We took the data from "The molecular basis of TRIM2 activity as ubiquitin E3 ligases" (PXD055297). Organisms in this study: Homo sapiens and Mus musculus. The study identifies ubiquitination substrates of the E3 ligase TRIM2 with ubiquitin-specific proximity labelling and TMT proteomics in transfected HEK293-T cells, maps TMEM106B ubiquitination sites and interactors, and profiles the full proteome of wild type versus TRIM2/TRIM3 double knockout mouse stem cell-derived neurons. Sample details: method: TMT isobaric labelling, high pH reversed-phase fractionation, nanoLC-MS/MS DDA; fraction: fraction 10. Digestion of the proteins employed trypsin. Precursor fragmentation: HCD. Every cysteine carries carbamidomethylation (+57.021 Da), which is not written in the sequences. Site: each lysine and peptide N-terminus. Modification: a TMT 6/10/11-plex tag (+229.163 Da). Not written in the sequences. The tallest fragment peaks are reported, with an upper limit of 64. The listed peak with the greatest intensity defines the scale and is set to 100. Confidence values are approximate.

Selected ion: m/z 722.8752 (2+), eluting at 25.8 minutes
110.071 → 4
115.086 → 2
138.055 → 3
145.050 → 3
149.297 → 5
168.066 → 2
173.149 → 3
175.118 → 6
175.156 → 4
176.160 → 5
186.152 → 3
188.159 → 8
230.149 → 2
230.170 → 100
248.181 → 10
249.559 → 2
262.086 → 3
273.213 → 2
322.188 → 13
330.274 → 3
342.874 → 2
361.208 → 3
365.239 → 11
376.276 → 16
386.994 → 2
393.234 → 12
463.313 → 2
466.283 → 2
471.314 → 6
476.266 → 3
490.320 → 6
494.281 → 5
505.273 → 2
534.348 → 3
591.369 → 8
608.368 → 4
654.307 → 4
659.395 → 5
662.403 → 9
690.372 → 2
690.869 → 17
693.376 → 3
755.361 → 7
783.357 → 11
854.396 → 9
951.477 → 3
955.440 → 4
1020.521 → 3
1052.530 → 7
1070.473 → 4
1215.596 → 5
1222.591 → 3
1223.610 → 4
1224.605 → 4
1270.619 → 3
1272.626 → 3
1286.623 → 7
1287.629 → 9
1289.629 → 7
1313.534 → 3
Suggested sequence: YTCEATNK [0.99]
Calculated monoisotopic mass: 1443.7434 Da
Mass error: -5.2 ppm
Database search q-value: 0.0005
Organism: Mus musculus
Precursor neutral mass: 1443.736 Da
Peak identities: {"230.170": "tag ion", "376.276": "y1", "393.234": "b1", "365.239": "a1", "783.357": "b4", "662.403": "y4", "854.396": "b5", "591.369": "y3", "755.361": "a4", "1052.530": "y7", "490.320": "y2", "494.281": "b2", "654.307": "b3", "955.440": "b6", "951.477": "y6", "476.266": "b2-H2O", "466.283": "a2"}